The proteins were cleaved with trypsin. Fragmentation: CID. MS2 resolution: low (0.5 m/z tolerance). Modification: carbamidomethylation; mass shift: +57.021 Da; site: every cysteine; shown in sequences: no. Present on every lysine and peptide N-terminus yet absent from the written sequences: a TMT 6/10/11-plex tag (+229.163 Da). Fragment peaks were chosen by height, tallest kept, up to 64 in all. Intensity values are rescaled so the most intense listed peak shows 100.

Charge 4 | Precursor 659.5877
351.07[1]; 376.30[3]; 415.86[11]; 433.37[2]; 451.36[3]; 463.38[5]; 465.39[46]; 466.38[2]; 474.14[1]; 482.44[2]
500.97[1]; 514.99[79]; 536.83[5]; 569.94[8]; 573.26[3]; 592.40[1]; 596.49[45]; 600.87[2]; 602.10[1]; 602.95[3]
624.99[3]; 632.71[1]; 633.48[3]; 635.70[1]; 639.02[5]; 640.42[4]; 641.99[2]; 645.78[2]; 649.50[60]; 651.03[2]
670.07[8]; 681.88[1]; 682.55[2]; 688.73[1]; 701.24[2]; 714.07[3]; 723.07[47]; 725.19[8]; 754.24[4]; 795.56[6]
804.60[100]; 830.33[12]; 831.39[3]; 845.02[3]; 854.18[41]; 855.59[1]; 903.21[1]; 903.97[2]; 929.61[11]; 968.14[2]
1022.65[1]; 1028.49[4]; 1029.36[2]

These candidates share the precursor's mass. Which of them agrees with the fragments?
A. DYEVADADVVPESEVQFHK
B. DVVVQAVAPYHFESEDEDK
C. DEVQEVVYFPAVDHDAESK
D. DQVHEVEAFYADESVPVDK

C

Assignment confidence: almost certain
Fragment assignments:
y1+ 376.30
y2+ 463.38
y10++ 649.50
y11++ 723.07
y12++ 804.60
y13++ 854.18
y13+++ 569.94
y14++ 903.97
y15++ 968.14
b3+ 573.26
b5+ 830.33
b5++ 415.86
b6++ 465.39
b7+ 1028.49
b8++ 596.49
b14++ 929.61
y10-H2O++ 640.42
y13-H2O++ 845.02
b5+ M+1 831.39
b7+ M+1 1029.36